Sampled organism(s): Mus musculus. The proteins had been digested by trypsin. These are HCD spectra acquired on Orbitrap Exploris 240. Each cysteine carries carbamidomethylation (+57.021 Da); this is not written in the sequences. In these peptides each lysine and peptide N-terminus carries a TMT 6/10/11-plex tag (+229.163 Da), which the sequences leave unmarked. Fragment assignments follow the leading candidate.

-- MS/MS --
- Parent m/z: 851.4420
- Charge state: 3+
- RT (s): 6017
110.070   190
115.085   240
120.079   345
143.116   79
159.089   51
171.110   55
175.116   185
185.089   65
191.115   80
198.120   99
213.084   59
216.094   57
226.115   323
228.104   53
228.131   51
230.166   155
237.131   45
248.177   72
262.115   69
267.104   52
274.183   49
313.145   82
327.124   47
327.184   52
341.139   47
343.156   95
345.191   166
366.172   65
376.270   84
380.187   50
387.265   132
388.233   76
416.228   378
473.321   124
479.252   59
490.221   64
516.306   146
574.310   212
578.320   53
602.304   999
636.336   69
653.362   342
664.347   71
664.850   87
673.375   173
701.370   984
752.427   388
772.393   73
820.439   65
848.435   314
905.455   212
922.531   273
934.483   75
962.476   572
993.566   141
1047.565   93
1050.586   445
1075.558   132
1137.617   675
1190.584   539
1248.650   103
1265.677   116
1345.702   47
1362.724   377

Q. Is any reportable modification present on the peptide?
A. No, none to report.

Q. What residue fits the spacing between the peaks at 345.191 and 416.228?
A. The spacing comes out at 71.037. That corresponds to alanine (A), residue mass 71.037.

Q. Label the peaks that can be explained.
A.
110.070,imm(H)
120.079,imm(F)
143.116,int(GI-CO)
159.089,imm(W)
171.110,int(GI)
175.116,y1
185.089,int(DP-CO)
198.120,int(PQ-CO)
213.084,int(DP)
216.094,int(QS)
226.115,int(PQ)
228.131,int(GGI)
230.166,intact tag
237.131,int(VH)
262.115,int(FGG)
267.104,int(HE)
274.183,y2
313.145,int(PQS)
327.184,y5 2+
341.139,int(DPQ)
343.156,int(GGID)
345.191,b1
366.172,int(VHE)
380.187,int(HEI)
387.265,y3
388.233,a2
416.228,b2
479.252,int(VHEI)
516.306,y4
574.310,a3
602.304,b3
636.336,y5-NH3
653.362,y5
673.375,a4
701.370,b4
752.427,y6
820.439,a5
848.435,b5
905.455,b6
922.531,y8
934.483,a7
962.476,b7
993.566,y9
1047.565,a8
1050.586,y10
1075.558,b8
1137.617,y11
1190.584,b9
1248.650,y12-NH3
1265.677,y12
1345.702,y13-NH3
1362.724,y13

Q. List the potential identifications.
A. DAWVFGGIDPQSGAAVVHEIVR [99%]

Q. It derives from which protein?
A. Glutamate carboxypeptidase 2 (Folh1, O35409), residues 381 to 402.